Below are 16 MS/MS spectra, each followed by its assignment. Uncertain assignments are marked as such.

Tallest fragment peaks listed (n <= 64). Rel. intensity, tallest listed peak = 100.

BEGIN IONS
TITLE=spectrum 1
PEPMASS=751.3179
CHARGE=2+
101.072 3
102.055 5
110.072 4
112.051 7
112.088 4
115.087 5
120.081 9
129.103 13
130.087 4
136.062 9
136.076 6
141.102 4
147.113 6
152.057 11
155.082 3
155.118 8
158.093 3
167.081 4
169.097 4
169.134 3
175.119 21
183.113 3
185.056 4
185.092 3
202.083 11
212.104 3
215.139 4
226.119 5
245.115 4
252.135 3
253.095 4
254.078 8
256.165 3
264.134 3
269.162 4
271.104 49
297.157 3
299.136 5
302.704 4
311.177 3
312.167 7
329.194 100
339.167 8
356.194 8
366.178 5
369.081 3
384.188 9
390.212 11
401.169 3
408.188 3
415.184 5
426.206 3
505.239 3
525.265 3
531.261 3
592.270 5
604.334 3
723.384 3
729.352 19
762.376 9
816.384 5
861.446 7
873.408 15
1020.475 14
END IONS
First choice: SNS(ph)IFGSPSTDPGR
Confidence: 98%
Peak assignments: 112.09 = Imm-R-NH3, 120.08 = Imm-F, 155.08 = internal-PG, 158.09 = y1-NH3, 167.08 = internal-SP-H2O, 175.12 = y1, 185.06 = b2-NH3, 185.09 = internal-SP, 202.08 = b2, 271.10 = b3-H3PO4, 312.17 = y3-NH3, 329.19 = y3, 369.08 = b3, 384.19 = b4-H3PO4, 401.17 = internal-PSTD, 426.21 = y4-H2O, 531.26 = b5-H3PO4, 729.35 = y7, 816.38 = y8, 873.41 = y9, 1020.48 = y10

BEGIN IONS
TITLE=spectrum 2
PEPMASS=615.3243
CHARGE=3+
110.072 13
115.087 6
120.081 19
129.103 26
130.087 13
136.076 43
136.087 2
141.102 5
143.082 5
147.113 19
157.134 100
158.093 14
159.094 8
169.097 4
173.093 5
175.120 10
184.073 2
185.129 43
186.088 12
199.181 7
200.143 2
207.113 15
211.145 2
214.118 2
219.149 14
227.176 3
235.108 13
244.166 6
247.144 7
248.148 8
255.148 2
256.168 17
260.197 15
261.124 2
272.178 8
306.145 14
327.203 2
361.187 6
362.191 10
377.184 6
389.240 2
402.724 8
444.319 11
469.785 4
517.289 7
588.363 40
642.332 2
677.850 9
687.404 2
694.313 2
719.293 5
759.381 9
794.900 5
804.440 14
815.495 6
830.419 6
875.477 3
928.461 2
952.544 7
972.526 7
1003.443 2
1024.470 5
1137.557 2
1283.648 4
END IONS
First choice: AIAAYASDEHKQDALLK
Confidence: 99%
Peak assignments: 110.07 = Imm-H, 115.09 = internal-AA-CO, 129.10 = y1-H2O, 130.09 = y1-NH3, 136.08 = Imm-Y, 143.08 = internal-AA, 147.11 = y1, 157.13 = a2, 185.13 = b2, 199.18 = internal-LL-CO, 207.11 = internal-AY-CO, 227.18 = internal-LL, 235.11 = internal-AY, 256.17 = b3, 260.20 = y2, 306.15 = internal-AAY, 327.20 = b4, 377.18 = internal-AAYA, 444.32 = y4, 642.33 = y11(2+), 677.85 = y12(2+), 687.40 = y6, 759.38 = y13(2+), 794.90 = y14(2+), 815.50 = y7, 830.42 = y15(2+), 952.54 = y8, 1283.65 = y11

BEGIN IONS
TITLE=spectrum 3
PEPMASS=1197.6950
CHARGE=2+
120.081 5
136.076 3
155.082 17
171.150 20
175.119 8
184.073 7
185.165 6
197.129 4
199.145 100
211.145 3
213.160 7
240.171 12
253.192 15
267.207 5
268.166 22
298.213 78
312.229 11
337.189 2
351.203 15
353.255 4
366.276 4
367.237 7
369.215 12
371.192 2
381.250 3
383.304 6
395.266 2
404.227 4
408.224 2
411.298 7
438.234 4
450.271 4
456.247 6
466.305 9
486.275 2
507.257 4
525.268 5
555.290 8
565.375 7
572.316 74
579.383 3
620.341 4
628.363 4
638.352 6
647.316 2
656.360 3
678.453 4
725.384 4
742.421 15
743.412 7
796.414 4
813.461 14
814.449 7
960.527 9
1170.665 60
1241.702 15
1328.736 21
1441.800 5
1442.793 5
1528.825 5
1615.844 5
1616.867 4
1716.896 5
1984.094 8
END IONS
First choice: VVVLPGITSSLSAPLFAGIPATQR
Confidence: 99%
Peak assignments: 120.08 = Imm-F, 155.08 = internal-PG, 171.15 = a2, 175.12 = y1, 185.17 = internal-VL-CO, 199.15 = b2, 211.15 = internal-LP, 213.16 = internal-VL, 268.17 = internal-LPG, 298.21 = b3, 312.23 = internal-VVL, 367.24 = internal-VLPG, 369.22 = internal-PGIT, 381.25 = internal-LPGI, 383.30 = a4, 404.23 = y3, 411.30 = b4, 456.25 = internal-PGITS, 486.28 = internal-PLFAG, 555.29 = y5-NH3, 565.38 = b6, 572.32 = y5, 656.36 = y13-NH3(2+), 678.45 = b7, 742.42 = y7, 813.46 = y8, 960.53 = y9, 1170.67 = y11, 1241.70 = y12, 1328.74 = y13, 1441.80 = y14, 1442.79 = y14 isotope, 1984.09 = y20

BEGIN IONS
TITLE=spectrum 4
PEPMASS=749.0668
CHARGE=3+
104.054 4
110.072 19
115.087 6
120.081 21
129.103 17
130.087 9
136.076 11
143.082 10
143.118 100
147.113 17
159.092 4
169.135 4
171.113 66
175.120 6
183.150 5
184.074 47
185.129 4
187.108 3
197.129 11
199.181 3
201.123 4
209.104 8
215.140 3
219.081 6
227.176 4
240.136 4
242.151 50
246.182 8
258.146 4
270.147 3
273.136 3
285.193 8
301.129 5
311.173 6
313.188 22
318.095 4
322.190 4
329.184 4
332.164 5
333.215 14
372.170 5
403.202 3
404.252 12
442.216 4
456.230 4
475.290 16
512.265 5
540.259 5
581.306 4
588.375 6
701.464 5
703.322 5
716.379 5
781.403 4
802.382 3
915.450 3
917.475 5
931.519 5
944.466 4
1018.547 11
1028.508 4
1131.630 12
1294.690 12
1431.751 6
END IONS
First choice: AVAAVSMLAHYLSDDLLAASVK
Confidence: 99%
Peak assignments: 104.05 = Imm-M, 110.07 = Imm-H, 115.09 = internal-AA-CO, 129.10 = y1-H2O, 130.09 = y1-NH3, 136.08 = Imm-Y, 143.08 = internal-AA, 143.12 = a2, 147.11 = y1, 171.11 = b2, 185.13 = internal-LA, 187.11 = internal-VS, 199.18 = internal-LL-CO, 201.12 = internal-LS, 209.10 = internal-AH, 219.08 = internal-SM, 227.18 = internal-LL, 240.14 = internal-AVS-H2O, 242.15 = b3, 246.18 = y2, 258.15 = internal-AVS, 273.14 = internal-HY-CO, 285.19 = a4, 301.13 = internal-HY, 313.19 = b4, 318.10 = internal-SDD, 322.19 = internal-LAH, 329.18 = internal-AAVS, 332.16 = internal-SML, 333.22 = y3, 372.17 = internal-AHY, 403.20 = internal-SMLA, 404.25 = y4, 475.29 = y5, 588.38 = y6, 701.46 = y7, 716.38 = y13(2+), 917.48 = y17(2+), 931.52 = y9, 1018.55 = y10, 1131.63 = y11, 1294.69 = y12, 1431.75 = y13

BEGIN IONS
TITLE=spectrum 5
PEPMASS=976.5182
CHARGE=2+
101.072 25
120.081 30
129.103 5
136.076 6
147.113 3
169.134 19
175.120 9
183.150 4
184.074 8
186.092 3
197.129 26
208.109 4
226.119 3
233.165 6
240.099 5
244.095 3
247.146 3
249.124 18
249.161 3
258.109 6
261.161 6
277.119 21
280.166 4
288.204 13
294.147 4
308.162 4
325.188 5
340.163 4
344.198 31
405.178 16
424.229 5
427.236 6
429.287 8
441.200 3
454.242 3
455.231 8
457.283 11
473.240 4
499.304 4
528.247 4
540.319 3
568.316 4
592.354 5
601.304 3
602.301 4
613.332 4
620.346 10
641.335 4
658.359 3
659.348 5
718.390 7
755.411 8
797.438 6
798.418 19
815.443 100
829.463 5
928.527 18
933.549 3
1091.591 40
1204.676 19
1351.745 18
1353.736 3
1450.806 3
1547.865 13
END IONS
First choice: FEQPVFIYIPPFGELR
Confidence: 99%
Peak assignments: 101.07 = Imm-Q, 120.08 = Imm-F, 136.08 = Imm-Y, 169.13 = internal-PV-CO, 175.12 = y1, 197.13 = internal-PV, 226.12 = internal-QP, 233.17 = internal-FI-CO, 240.10 = internal-EQ-H2O, 247.15 = internal-VF, 249.12 = a2, 258.11 = internal-EQ, 261.16 = internal-FI, 277.12 = b2, 288.20 = y2, 325.19 = internal-QPV, 344.20 = internal-PVF, 405.18 = b3, 457.28 = internal-PVFI, 528.25 = internal-PPFGE, 601.30 = b5, 620.35 = internal-PVFIY, 641.34 = internal-PPFGEL, 718.39 = y6, 797.44 = y7-H2O, 798.42 = y7-NH3, 815.44 = y7, 829.46 = y14-H2O(2+), 928.53 = y8, 1091.59 = y9, 1204.68 = y10, 1351.75 = y11, 1450.81 = y12, 1547.87 = y13

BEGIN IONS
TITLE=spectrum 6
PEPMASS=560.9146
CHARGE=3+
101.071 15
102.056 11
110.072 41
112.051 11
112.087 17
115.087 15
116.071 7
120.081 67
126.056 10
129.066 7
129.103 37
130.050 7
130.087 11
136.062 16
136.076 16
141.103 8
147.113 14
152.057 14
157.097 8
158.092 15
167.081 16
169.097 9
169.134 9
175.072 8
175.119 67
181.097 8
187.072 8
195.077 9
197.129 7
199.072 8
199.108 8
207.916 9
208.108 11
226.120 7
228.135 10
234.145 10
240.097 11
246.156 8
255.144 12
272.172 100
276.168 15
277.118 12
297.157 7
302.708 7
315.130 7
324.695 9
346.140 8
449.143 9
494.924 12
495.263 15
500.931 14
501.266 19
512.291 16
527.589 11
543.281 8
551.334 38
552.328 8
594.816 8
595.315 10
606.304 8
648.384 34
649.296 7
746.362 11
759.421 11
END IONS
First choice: ESFEQADQPPLS(ph)PR
Confidence: 90%
Peak assignments: 101.07 = Imm-Q, 102.06 = a1, 112.09 = Imm-R-NH3, 120.08 = Imm-F, 158.09 = y1-NH3, 175.12 = y1, 187.07 = internal-AD, 199.07 = b2-H2O, 226.12 = internal-QP, 255.14 = y2-NH3, 272.17 = y2, 276.17 = y5-H3PO4(2+), 277.12 = internal-FE, 315.13 = internal-QAD, 324.70 = y6-H3PO4(2+), 346.14 = b3-H2O, 551.33 = y5-H3PO4, 648.38 = y6-H3PO4, 649.30 = y5, 746.36 = y6

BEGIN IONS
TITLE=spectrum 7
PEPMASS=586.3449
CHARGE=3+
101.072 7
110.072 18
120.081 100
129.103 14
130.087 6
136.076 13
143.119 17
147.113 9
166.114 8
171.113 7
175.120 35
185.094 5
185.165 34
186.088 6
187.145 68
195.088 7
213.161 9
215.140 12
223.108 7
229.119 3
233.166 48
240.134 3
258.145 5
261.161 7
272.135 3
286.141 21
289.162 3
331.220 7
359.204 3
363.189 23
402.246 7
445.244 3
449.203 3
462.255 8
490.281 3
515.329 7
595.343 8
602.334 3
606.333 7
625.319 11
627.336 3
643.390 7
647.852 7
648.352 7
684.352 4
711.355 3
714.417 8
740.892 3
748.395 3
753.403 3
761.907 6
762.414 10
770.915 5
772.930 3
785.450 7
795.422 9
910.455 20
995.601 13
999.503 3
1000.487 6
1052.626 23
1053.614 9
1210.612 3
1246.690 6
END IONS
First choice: IVGQLGHGPLAAQLINR
Confidence: 99%
Peak assignments: 101.07 = Imm-Q, 110.07 = Imm-H, 175.12 = y1, 185.17 = a2, 213.16 = b2, 272.14 = y2-NH3, 289.16 = y2, 402.25 = y3, 515.33 = y4, 595.34 = y11(2+), 643.39 = y5, 714.42 = y6, 762.41 = b8, 772.93 = y15(2+), 785.45 = y7, 995.60 = y9, 1052.63 = y10, 1246.69 = y12

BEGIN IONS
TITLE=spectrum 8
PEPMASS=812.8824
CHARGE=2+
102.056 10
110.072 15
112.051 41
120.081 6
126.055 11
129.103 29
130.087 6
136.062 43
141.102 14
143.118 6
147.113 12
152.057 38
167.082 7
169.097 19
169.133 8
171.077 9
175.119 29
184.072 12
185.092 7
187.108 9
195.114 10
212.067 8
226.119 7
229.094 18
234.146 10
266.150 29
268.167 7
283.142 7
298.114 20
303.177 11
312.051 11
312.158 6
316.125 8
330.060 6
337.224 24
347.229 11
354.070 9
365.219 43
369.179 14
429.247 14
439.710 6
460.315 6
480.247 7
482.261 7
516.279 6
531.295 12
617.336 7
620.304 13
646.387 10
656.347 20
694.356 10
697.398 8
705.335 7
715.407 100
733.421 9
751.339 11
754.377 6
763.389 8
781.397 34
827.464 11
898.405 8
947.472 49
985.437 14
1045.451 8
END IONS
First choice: NNSIS(ph)TTPITSPNAK
Confidence: 45%
Other contenders: NNSISTT(ph)PITSPNAK, 25%; NNSIST(ph)TPITSPNAK, 15%
Peak assignments under the best match: 129.10 = y1-H2O, 130.09 = y1-NH3, 147.11 = y1, 212.07 = b2-NH3, 229.09 = b2, 298.11 = b3-H2O, 316.13 = b3, 429.25 = y4, 516.28 = y5, 827.46 = y8

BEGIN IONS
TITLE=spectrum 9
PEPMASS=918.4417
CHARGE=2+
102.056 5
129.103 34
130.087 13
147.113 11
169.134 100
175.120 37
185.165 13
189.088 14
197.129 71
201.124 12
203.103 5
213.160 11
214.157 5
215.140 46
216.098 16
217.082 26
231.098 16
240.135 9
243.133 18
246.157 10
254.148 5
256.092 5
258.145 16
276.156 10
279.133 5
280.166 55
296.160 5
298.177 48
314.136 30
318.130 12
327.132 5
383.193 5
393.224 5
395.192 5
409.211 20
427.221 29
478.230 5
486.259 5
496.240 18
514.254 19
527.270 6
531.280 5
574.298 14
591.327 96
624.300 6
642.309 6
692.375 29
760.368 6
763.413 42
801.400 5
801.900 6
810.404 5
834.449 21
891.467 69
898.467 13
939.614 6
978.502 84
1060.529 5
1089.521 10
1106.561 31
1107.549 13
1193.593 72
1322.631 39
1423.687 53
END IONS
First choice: SEPVTESQSGAATPTFAR
Confidence: 99%
Peak assignments: 102.06 = Imm-E, 169.13 = internal-PV-CO, 175.12 = y1, 189.09 = a2, 197.13 = internal-PV, 201.12 = internal-VT, 203.10 = internal-TE-CO, 216.10 = internal-SQ, 217.08 = b2, 231.10 = internal-TE, 246.16 = y2, 280.17 = internal-PVT-H2O, 298.18 = internal-PVT, 314.14 = b3, 318.13 = internal-TES, 393.22 = y3, 395.19 = b4-H2O, 427.22 = internal-EPVT, 486.26 = a5, 496.24 = b5-H2O, 514.25 = b5, 574.30 = y5-NH3, 591.33 = y5, 642.31 = internal-PVTESQ, 692.38 = y6, 763.41 = y7, 801.40 = y16-H2O(2+), 801.90 = y16-NH3(2+), 810.40 = y16(2+), 834.45 = y8, 891.47 = y9, 978.50 = y10, 1106.56 = y11, 1193.59 = y12, 1322.63 = y13, 1423.69 = y14

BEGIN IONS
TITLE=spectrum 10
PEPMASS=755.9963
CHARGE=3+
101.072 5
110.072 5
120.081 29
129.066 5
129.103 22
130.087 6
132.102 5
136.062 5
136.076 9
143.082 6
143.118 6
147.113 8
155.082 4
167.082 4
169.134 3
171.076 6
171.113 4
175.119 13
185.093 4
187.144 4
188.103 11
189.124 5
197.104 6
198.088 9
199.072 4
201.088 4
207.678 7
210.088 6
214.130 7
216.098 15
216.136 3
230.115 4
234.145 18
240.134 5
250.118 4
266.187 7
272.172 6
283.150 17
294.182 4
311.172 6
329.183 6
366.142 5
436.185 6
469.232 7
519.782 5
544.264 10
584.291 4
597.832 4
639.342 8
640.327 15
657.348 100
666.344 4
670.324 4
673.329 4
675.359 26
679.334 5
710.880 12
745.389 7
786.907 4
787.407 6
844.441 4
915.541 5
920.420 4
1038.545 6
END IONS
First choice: NTLFTQVANRNSGDMS(ph)TDSK
Confidence: 30%
Other contenders: NTLFTQVANRNS(ph)GDMSTDSK, 15%; NTLFTQVANRNSGDMST(ph)DSK, 10%
Peak assignments under the best match: 101.07 = Imm-Q, 120.08 = Imm-F, 129.10 = y1-H2O, 130.09 = y1-NH3, 147.11 = y1, 188.10 = a2, 198.09 = b2-H2O, 199.07 = b2-NH3, 216.10 = b2, 216.14 = y2-H2O, 234.15 = y2, 311.17 = b3-H2O, 329.18 = b3, 787.41 = b7-NH3, 920.42 = y17-H3PO4(2+)

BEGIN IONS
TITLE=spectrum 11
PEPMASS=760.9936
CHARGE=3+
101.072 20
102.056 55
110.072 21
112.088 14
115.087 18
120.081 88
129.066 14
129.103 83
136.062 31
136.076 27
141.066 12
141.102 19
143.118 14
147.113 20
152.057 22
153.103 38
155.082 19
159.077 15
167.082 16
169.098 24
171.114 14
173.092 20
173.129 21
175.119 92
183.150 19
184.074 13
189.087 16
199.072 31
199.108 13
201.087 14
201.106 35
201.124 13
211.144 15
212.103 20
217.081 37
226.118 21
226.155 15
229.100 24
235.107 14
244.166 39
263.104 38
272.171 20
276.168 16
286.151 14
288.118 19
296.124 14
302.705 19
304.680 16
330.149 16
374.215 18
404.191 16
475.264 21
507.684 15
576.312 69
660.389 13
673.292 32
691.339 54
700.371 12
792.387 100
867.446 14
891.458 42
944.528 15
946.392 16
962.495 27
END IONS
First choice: FDAPSDFTAAS(ph)EAVTDTTAQR
Confidence: 60%
Other contenders: FDAPS(ph)DFTAASEAVTDTTAQR, 20%; FDAPSDFT(ph)AASEAVTDTTAQR, 10%
Peak assignments under the best match: 101.07 = Imm-Q, 102.06 = Imm-E, 112.09 = Imm-R-NH3, 120.08 = Imm-F, 175.12 = y1, 235.11 = a2, 263.10 = b2, 286.15 = y2-NH3, 374.22 = y3, 475.26 = y4, 576.31 = y5, 691.34 = y6, 792.39 = y7, 891.46 = y8, 962.50 = y9

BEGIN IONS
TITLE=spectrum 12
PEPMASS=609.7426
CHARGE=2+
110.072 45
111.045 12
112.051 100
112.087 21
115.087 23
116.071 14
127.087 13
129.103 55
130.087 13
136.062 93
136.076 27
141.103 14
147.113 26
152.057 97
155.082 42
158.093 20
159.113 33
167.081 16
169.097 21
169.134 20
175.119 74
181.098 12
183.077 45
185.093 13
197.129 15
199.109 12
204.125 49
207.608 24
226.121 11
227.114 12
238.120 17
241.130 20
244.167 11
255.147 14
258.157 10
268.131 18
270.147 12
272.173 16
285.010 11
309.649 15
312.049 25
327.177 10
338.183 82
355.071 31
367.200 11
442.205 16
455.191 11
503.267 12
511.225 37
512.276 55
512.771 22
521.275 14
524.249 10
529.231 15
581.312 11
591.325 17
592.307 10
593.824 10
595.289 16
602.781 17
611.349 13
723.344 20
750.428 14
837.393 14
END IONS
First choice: (ac)-S(ph)ATNGAAADYR
Confidence: 70%
Other contenders: (ac)-SAT(ph)NGAAADYR, 30%
Peak assignments under the best match: 112.09 = Imm-R-NH3, 136.08 = Imm-Y, 158.09 = y1-NH3, 175.12 = y1, 183.08 = b2-H3PO4, 338.18 = y2, 455.19 = b5-H3PO4, 524.25 = y4, 595.29 = y5, 723.34 = y7, 837.39 = y8

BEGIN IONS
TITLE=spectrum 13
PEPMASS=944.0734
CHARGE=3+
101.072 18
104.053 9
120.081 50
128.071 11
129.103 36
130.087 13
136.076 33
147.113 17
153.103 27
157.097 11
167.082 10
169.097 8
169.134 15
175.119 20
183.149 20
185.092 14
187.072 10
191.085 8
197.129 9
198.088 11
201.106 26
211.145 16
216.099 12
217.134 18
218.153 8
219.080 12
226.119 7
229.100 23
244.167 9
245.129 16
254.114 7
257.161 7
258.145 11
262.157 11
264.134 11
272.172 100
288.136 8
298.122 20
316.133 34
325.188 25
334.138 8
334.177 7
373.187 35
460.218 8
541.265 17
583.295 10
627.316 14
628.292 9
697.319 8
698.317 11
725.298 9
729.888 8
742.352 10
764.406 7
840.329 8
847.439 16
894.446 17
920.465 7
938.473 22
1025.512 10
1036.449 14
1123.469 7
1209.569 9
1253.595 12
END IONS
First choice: MSPLNTDSSPFQSSPMSPVDNATS(ph)PR
Confidence: 85%
Other contenders: MSPLNTDSSPFQSSPMSPVDNAT(ph)SPR, 5%
Peak assignments under the best match: 101.07 = Imm-Q, 104.05 = Imm-M, 120.08 = Imm-F, 175.12 = y1, 191.09 = a2, 219.08 = b2, 272.17 = y2, 288.14 = a3, 298.12 = b3-H2O, 316.13 = b3, 325.19 = internal-PLN, 373.19 = internal-PFQ, 460.22 = internal-SPFQ, 541.27 = internal-PLNTD, 627.32 = y6-H3PO4, 628.29 = internal-PLNTDS, 725.30 = y6, 742.35 = y7-H3PO4, 840.33 = y7, 938.47 = y9-H3PO4, 1036.45 = y9, 1123.47 = y10, 1253.60 = y12-H3PO4

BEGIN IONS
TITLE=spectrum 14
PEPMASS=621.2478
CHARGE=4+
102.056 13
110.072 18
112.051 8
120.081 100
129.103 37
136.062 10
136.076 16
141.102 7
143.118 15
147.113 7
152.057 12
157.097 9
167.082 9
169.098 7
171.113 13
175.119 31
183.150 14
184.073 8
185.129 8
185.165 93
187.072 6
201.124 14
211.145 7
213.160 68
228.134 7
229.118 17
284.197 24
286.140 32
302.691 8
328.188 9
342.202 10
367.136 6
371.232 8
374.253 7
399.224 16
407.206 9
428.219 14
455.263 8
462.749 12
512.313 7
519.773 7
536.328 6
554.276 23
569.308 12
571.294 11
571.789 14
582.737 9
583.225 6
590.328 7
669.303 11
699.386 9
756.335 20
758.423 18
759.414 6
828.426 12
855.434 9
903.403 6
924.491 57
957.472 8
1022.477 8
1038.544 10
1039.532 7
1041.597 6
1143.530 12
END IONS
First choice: DNHAARGS(ph)EEDSETFSDFTMR
Confidence: 80%
Other contenders: DNHAARGSEEDS(ph)ETFSDFTMR, 5%
Peak assignments under the best match: 102.06 = Imm-E, 110.07 = Imm-H, 120.08 = Imm-F, 175.12 = y1, 184.07 = b3(2+), 367.14 = b3, 407.21 = y3, 554.28 = y4, 582.74 = b11-H3PO4(2+), 669.30 = y5, 756.34 = y6, 903.40 = y7

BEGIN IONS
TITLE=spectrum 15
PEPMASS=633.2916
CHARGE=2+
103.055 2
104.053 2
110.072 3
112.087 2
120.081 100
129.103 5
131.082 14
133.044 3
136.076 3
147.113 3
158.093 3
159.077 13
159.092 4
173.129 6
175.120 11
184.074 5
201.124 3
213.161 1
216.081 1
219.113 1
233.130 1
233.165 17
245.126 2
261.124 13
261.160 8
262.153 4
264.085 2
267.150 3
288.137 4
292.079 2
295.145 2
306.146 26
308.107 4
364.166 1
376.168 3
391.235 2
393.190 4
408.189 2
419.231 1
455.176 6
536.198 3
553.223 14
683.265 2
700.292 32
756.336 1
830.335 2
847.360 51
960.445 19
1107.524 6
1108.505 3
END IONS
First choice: SAFLFFC(cam)MSR
Confidence: 99%
Peak assignments: 104.05 = Imm-M, 112.09 = Imm-R-NH3, 120.08 = Imm-F, 131.08 = a2, 133.04 = Imm-C(cam), 158.09 = y1-NH3, 159.08 = b2, 175.12 = y1, 219.11 = internal-AF, 233.17 = internal-FL-CO, 245.13 = y2-NH3, 261.16 = internal-FL, 262.15 = y2, 264.09 = internal-C(cam)M-CO, 267.15 = internal-FF-CO, 288.14 = b3-H2O, 292.08 = internal-C(cam)M, 295.15 = internal-FF, 306.15 = b3, 308.11 = internal-FC(cam), 376.17 = y3-NH3, 391.24 = a4, 393.19 = y3, 419.23 = b4, 455.18 = internal-FFC(cam), 536.20 = y4-NH3, 553.22 = y4, 683.27 = y5-NH3, 700.29 = y5, 830.34 = y6-NH3, 847.36 = y6, 960.45 = y7, 1107.52 = y8

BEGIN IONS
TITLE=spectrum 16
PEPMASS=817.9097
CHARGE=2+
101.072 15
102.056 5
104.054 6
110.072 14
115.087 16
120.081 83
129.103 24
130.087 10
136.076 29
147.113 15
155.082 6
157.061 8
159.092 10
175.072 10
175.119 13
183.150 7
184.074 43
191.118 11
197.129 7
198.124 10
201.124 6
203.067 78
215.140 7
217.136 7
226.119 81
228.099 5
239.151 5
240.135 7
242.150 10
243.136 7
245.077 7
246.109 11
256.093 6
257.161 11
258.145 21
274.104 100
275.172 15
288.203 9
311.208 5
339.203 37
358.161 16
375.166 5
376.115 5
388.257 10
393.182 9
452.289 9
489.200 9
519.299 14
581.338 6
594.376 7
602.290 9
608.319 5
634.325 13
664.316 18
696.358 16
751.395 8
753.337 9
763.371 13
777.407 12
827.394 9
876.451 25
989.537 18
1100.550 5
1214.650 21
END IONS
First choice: SDAFPQILEDMIQK
Confidence: 99%
Peak assignments: 101.07 = Imm-Q, 102.06 = Imm-E, 104.05 = Imm-M, 120.08 = Imm-F, 129.10 = y1-H2O, 130.09 = y1-NH3, 147.11 = y1, 175.07 = a2, 198.12 = internal-PQ-CO, 203.07 = b2, 215.14 = internal-LE-CO, 226.12 = internal-PQ, 242.15 = internal-QI, 243.14 = internal-LE, 245.08 = internal-ED, 246.11 = a3, 256.09 = b3-H2O, 257.16 = y2-H2O, 258.15 = y2-NH3, 274.10 = b3, 275.17 = y2, 339.20 = internal-PQI, 358.16 = internal-LED, 388.26 = y3, 452.29 = internal-PQIL, 489.20 = internal-LEDM, 519.30 = y4, 634.33 = y5, 696.36 = internal-PQILED, 763.37 = y6, 876.45 = y7, 989.54 = y8, 1214.65 = y10

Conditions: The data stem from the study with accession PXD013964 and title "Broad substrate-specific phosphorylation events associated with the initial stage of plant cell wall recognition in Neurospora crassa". The material is from Neurospora crassa. Peptides were produced with trypsin as the protease. Recorded on Q Exactive.